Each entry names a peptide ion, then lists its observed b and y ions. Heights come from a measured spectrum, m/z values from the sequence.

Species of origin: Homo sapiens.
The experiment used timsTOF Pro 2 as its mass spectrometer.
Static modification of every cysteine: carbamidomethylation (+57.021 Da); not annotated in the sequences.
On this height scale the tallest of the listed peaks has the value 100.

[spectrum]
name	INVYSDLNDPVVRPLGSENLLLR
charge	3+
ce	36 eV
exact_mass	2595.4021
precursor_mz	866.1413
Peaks
228.13:71.0 <b_2+>
327.20:66.2 <b_3+>
490.27:60.7 <b_4+>
577.30:92.4 <b_5+>
628.41:63.4 <y_5+>
634.38:100.0 <y_11++>
692.32:40.0 <b_6+>
743.39:41.4 <b_13++>
781.97:90.3 <y_14++>
805.41:62.1 <b_7+>
876.97:51.0 <b_16++>
896.51:68.9 <y_16++>
919.45:14.5 <b_8+>
953.05:73.8 <y_17++>
1010.56:67.6 <y_18++>
1034.48:36.5 <b_9+>
1054.08:80.7 <y_19++>
1111.65:58.6 <y_10+>
1135.61:95.2 <y_20++>
1185.14:49.0 <y_21++>
1242.17:33.8 <y_22++>

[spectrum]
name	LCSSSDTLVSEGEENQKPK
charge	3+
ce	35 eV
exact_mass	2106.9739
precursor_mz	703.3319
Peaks
361.15:40.4 <b_3+>
372.26:40.8 <y_3+>
465.24:57.2 <y_8++>
500.32:37.2 <y_4+>
529.76:11.2 <y_9++>
650.24:9.6 <b_6+>
729.88:32.0 <y_13++>
743.40:42.4 <y_6+>
751.29:27.6 <b_7+>
864.38:16.0 <b_8+>
872.45:34.8 <y_7+>
874.42:48.8 <y_16++>
917.94:91.2 <y_17++>
929.47:71.6 <y_8+>
963.45:39.2 <b_9+>
997.95:100.0 <y_18++>
1058.51:33.2 <y_9+>
1145.54:38.8 <y_10+>
1244.61:18.0 <y_11+>
1573.77:26.4 <y_14+>

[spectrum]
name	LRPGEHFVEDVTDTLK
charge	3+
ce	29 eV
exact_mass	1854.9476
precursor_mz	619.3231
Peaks
419.22:58.1 <b_7++>
476.27:61.0 <y_4+>
510.27:38.2 <y_9++>
533.28:32.3 <b_9++>
553.31:65.4 <b_5+>
577.32:72.1 <y_5+>
590.79:65.4 <b_10++>
640.33:96.3 <b_11++>
676.39:39.7 <y_6+>
690.37:67.6 <b_6+>
748.36:41.2 <b_13++>
791.41:55.1 <y_7+>
798.89:52.9 <b_14++>
837.44:41.9 <b_7+>
920.46:100.0 <y_8+>
936.51:33.8 <b_8+>
1019.53:36.0 <y_9+>
1166.59:33.1 <y_10+>
1279.64:19.1 <b_11+>

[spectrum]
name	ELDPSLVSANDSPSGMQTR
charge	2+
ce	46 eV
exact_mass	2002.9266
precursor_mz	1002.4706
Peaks
276.17:44.4 <y_2+>
358.16:29.5 <b_3+>
535.27:52.6 <y_4+>
542.25:34.3 <b_5+>
592.29:46.4 <y_5+>
655.33:43.0 <b_6+>
679.32:100.0 <y_6+>
754.40:61.8 <b_7+>
776.37:70.1 <y_7+>
841.43:34.8 <b_8+>
863.40:39.1 <y_8+>
912.47:40.6 <b_9+>
978.43:26.6 <y_9+>
1092.47:24.2 <y_10+>
1163.51:49.3 <y_11+>
1228.57:33.8 <b_12+>
1250.54:59.9 <y_12+>
1349.61:36.7 <y_13+>
1462.70:41.6 <y_14+>

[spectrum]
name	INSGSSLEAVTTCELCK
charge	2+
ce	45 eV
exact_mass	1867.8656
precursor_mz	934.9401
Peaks
228.13:69.5 <b_2+>
307.14:54.2 <y_2+>
420.23:6.9 <y_3+>
546.25:56.5 <b_6+>
549.27:81.7 <y_4+>
659.34:100.0 <b_7+>
709.30:43.5 <y_5+>
810.35:27.5 <y_6+>
859.42:48.1 <b_9+>
911.40:16.0 <y_7+>
1010.46:61.8 <y_8+>
1081.50:45.0 <y_9+>
1323.63:15.3 <y_11+>
1497.69:68.7 <y_13+>

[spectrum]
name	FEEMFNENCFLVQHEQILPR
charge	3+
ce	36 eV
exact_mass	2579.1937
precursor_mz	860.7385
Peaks
406.16:60.6 <b_3+>
446.75:92.1 <y_7++>
498.34:41.8 <y_4+>
537.20:50.3 <b_4+>
560.32:100.0 <y_9++>
616.86:97.6 <y_10++>
684.27:42.4 <b_5+>
690.39:55.8 <y_11++>
755.44:62.4 <y_6+>
891.95:64.3 <y_14++>
948.97:44.8 <y_15++>
1022.51:57.6 <y_16++>
1041.40:49.7 <b_8+>
1119.63:76.4 <y_9+>
1152.55:96.4 <y_18++>

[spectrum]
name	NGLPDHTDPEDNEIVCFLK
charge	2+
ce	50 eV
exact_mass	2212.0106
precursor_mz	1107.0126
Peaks
567.30:46.7 <y_4+>
634.29:54.0 <b_6+>
666.36:29.6 <y_5+>
735.34:100.0 <b_7+>
779.45:42.8 <y_6+>
850.37:84.2 <b_8+>